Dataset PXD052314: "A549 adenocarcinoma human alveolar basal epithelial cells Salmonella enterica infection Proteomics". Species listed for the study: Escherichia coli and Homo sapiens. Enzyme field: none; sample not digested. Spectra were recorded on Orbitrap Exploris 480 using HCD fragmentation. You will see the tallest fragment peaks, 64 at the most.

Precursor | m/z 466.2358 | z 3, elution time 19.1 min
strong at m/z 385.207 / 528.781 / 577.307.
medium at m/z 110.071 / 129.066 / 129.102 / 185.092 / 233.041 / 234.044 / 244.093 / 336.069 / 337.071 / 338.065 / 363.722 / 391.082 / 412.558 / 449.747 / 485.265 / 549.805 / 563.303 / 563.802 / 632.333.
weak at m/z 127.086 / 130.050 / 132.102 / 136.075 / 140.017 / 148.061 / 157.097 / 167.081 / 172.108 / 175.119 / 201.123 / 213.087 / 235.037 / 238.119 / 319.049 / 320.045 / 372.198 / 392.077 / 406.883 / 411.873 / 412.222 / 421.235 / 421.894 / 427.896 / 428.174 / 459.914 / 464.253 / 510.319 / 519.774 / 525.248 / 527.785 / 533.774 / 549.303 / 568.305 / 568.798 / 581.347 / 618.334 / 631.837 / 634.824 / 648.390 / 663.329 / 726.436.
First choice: AGDPSAGDGAAPRVR
Estimated confidence: firm
Mods: none | Elemental formula: C56H93N21O21 | Theoretical neutral mass: 1395.6855 Da | Intensity explained: 56% | Bonds covered: 9 of 14 | Organism: Homo sapiens | Order not shown by the fragments: G9-V14
Fragment annotation: {"175.119": "y1 +R", "726.436": "y7", "363.722": "y7^2", "421.235": "y8^2 +D", "449.747": "y9^2 +G", "485.265": "y10^2 +A", "528.781": "y11^2 +S", "577.307": "y12^2 +P", "385.207": "y12^3", "634.824": "y13^2 +D", "663.329": "y14^2 +G", "129.066": "b2 +AG", "244.093": "b3 +D", "428.174": "b5 +PS", "510.319": "y4-NH3", "581.347": "y5-NH3", "519.774": "y11-H2O^2", "568.305": "y12-H2O^2", "568.798": "y12-NH3^2", "157.097": "internal PS-CO", "167.081": "internal PS-H2O", "185.092": "internal PS", "213.087": "internal DP"}